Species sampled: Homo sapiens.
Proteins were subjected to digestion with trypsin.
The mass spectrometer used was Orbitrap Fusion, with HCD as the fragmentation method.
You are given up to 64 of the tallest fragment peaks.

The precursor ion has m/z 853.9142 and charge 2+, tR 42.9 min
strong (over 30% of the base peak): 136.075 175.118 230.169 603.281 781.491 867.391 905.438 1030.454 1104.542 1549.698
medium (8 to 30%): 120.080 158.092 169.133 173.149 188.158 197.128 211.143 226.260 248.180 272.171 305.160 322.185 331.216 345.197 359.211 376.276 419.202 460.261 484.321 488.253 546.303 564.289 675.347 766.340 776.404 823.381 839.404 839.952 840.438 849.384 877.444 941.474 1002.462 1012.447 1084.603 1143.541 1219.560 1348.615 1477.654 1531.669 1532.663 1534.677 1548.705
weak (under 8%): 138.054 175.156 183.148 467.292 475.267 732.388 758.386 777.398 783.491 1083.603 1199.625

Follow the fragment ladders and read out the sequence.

The precursor has m/z 853.9142 and charge 2+, which gives a neutral mass of 1705.814 Da.

y ladder, starting at 19.018 for water plus a proton, read from the C-terminus:
y1 175.118: +156.100 = R
y2 322.185: +147.067 = F
y4 564.289: +242.104 = a gap that may be N + Q (this step gives no order)
y6 840.438: +276.149 = a gap that may be L/I + Y (this step gives no order)
y7 941.474: +101.036 = T
y8 1104.542: +163.068 = Y
y9 1219.560: +115.018 = D
y10 1348.615: +129.055 = E
Remaining mass between the last y ion and MH+: 358.21 = E with the terminal +229.16

b ladder (N-terminus first), start = proton (1.007):
b1 359.211: +358.204 = E with the terminal +229.16
b2 488.253: +129.042 = E
b3 603.281: +115.028 = D
b4 766.340: +163.059 = Y
b5 867.391: +101.051 = T
b6 1030.454: +163.063 = Y
b7 1143.541: +113.087 = L/I

Together the steps give (tmt)-EEDYTYL[gap 242.104]FR, with each open stretch written as its mass. L = Leu or Ile.

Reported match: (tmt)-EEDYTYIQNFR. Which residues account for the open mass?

The gap of 242.104 is QN, calculated 242.102.
The whole peptide comes to 1705.815 Da, against 1705.814 measured.

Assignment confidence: 99%
Matched peaks: 175.118 y1+ | 322.185 y2+ | 564.289 y4+ | 840.438 y6+ | 941.474 y7+ | 1104.542 y8+ | 1219.560 y9+ | 1348.615 y10+ | 359.211 b1+ | 488.253 b2+ | 603.281 b3+ | 766.340 b4+ | 867.391 b5+ | 1030.454 b6+ | 1143.541 b7+ | 158.092 y1-NH3+ | 305.160 y2-NH3+ | 419.202 y3-NH3+ | 849.384 b5-H2O+ | 1012.447 b6-H2O+ | 331.216 a1+ | 460.261 a2+ | 1002.462 a6+ | 120.080 F immonium | 136.075 Y immonium | 230.169 cleaved tag